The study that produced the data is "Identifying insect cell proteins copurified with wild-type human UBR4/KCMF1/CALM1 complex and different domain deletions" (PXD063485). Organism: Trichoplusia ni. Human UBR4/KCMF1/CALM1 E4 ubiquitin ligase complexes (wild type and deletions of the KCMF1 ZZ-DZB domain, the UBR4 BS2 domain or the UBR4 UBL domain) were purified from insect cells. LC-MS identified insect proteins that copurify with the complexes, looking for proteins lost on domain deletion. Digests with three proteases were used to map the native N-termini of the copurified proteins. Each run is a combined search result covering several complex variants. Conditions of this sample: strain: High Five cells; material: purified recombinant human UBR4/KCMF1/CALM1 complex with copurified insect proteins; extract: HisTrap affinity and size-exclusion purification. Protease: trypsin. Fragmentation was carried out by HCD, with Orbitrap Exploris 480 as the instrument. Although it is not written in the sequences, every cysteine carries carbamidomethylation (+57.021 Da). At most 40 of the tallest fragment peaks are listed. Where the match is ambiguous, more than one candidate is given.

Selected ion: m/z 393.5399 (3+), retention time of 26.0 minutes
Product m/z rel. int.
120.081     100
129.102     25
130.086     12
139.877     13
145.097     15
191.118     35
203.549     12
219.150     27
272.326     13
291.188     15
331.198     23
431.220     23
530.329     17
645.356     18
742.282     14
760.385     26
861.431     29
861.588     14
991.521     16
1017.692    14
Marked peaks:
mz,ion
331.198,y3 +PSK
530.329,y5 +AK
645.356,y6 +D
760.385,y7 +D
861.431,y8 +T
431.220,y8^2
129.102,y1-H2O
130.086,y1-NH3
219.150,a2
120.081,imm. F
Best candidate: VFATDDAKPSK
Match confidence: very strong, 99%
Other possibilities: -
Theoretical neutral mass: 1177.5979 Da; Error: -0.0 ppm; Backbone bonds with an ion: 5 of 10; Neutral mass: 1177.598 Da; Order not shown by the fragments: V1-A3, A7-K8, P9-K11